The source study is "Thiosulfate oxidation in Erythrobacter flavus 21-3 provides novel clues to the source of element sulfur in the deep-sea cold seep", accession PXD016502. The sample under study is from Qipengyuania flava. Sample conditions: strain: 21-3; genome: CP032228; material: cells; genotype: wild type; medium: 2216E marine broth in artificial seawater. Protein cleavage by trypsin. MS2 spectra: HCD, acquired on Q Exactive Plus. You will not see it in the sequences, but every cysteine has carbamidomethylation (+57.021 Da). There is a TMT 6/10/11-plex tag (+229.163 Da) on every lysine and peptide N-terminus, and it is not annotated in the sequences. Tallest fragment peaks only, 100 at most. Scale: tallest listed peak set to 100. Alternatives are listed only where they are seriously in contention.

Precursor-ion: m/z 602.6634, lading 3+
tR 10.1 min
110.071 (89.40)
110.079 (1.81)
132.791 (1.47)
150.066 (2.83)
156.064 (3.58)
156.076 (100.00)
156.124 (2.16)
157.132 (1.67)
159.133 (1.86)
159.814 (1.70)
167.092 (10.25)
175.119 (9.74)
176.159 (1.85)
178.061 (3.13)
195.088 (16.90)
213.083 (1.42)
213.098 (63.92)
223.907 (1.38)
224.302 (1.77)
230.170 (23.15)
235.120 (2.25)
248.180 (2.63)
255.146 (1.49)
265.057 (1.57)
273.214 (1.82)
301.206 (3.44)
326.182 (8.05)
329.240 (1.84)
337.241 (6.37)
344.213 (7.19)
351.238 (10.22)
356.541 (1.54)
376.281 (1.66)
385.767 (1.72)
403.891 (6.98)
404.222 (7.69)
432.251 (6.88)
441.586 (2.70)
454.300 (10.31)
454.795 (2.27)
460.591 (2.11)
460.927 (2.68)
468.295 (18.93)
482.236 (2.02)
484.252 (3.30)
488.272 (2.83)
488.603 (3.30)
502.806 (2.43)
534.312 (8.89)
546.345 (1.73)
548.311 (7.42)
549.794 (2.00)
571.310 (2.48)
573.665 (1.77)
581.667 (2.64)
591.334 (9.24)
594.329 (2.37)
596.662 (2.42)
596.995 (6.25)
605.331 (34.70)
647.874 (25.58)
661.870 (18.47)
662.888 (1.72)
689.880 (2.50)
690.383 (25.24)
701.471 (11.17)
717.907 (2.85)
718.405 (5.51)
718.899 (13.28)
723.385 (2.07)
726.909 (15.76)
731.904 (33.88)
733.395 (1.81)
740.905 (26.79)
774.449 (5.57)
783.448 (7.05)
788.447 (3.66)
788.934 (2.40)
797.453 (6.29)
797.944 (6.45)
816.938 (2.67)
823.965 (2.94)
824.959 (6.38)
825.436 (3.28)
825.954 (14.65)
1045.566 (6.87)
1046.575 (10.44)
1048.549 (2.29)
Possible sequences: {"NKPHCNIGTIGH": 0.99}
Mass error: -4.9 ppm | Explained intensity: 62% | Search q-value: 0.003 | Termini: one end was not made by the enzyme
Matched peaks:
156.076 y1
110.071 imm(H)
213.098 y2
605.331 b6(2+)
740.905 b9(2+)
690.383 b8(2+)
230.170 cleaved tag
468.295 b4(2+)
661.870 b7(2+)
195.088 y2-H2O
825.954 b11(2+)
701.471 b2
351.238 b2(2+)
326.182 y3
548.311 b5(2+)
344.213 b1
797.453 b10(2+)
596.995 prec-NH3(3+)
788.447 b10-H2O(2+)
484.252 y5
596.662 prec-H2O(3+)
788.934 b10-NH3(2+)
235.120 PH internal
723.385 y11-NH3(2+)